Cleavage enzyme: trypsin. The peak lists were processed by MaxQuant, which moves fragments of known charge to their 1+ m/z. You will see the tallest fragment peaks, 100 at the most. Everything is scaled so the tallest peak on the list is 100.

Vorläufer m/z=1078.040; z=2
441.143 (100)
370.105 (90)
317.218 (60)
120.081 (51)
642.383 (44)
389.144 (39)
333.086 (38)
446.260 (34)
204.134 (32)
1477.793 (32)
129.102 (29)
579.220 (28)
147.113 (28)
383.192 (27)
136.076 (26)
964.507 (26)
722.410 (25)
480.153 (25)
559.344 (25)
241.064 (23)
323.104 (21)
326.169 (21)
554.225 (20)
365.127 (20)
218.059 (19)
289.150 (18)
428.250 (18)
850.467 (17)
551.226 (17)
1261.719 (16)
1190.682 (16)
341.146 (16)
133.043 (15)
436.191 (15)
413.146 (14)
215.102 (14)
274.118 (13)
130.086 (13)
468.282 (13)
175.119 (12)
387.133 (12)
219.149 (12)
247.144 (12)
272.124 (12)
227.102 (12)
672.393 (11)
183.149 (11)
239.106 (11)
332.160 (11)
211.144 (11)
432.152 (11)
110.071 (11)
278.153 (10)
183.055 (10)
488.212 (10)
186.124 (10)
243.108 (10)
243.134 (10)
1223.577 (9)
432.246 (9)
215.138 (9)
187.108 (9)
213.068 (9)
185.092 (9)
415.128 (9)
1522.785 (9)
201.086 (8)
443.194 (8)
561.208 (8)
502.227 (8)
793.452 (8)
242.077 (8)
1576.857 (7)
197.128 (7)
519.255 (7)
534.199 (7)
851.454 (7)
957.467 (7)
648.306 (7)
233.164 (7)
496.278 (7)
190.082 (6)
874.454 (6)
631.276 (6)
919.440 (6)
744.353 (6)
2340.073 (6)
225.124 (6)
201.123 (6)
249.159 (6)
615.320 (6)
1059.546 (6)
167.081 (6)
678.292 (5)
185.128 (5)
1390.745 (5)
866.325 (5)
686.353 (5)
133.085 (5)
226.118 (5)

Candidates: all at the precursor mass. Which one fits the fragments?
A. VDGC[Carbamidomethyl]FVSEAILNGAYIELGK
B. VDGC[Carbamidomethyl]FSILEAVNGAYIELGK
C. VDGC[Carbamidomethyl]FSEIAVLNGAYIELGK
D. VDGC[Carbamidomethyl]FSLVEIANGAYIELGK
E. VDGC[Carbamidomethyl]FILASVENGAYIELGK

Best fit: A

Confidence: very high
Matched peaks:
m/z 147.113: y1 +K
m/z 204.134: y2 +G
m/z 317.218: y3 +L
m/z 446.260: y4 +E
m/z 559.344: y5 +I
m/z 722.410: y6 +Y
m/z 793.452: y7 +A
m/z 850.467: y8 +G
m/z 964.507: y9 +N
m/z 1190.682: y11 +IL
m/z 1261.719: y12 +A
m/z 1390.745: y13 +E
m/z 1477.793: y14 +S
m/z 1576.857: y15 +V
m/z 215.102: b2 +VD
m/z 272.124: b3 +G
m/z 432.152: b4 +C[Carbamidomethyl]
m/z 579.220: b5 +F
m/z 678.292: b6 +V
m/z 129.102: y1-H2O
m/z 130.086: y1-NH3
m/z 186.124: y2-H2O
m/z 428.250: y4-H2O
m/z 561.208: b5-H2O
m/z 187.108: a2
m/z 551.226: a5
m/z 243.108: internal NGA
m/z 333.086: internal DGC[Carbamidomethyl]
m/z 365.127: internal GC[Carbamidomethyl]F
m/z 480.153: internal DGC[Carbamidomethyl]F
m/z 120.081: Imm-F
m/z 133.043: Imm-C(cam)
m/z 136.076: Imm-Y